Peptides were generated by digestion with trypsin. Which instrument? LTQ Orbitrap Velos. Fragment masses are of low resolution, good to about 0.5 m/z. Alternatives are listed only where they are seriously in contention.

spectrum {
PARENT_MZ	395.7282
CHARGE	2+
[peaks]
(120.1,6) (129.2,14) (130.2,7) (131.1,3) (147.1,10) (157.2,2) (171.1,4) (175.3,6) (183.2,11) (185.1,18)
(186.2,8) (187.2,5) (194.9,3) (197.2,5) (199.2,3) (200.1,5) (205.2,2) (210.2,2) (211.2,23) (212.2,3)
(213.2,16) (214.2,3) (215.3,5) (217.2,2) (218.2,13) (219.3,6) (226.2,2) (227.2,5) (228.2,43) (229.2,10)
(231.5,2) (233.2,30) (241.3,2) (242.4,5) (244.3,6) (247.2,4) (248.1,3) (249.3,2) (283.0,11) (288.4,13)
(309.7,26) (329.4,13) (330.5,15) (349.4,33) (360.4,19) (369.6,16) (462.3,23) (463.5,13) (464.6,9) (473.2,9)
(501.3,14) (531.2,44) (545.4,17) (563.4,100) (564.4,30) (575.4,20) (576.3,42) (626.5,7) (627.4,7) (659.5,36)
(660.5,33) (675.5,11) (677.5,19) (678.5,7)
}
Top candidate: LNTLMAK
Confidence in the match: 0.99
Competing matches: none close
Mods: none
Elemental formula: C34H63N9O10S
Precursor mass error: -0.0 ppm
Intensity explained: 39%
Fragment matches:
y1 +K	147.1
y2 +A	218.2
y3 +M	349.4
y4 +L	462.3
y5 +T	563.4
y6 +N	677.5
b2 +LN	228.2
b3 +T	329.4
y1-H2O	129.2
b2-H2O	210.2
b2-NH3	211.2
y5-H2O or a5	545.4
y5 iso1	564.4
y6 iso1	678.5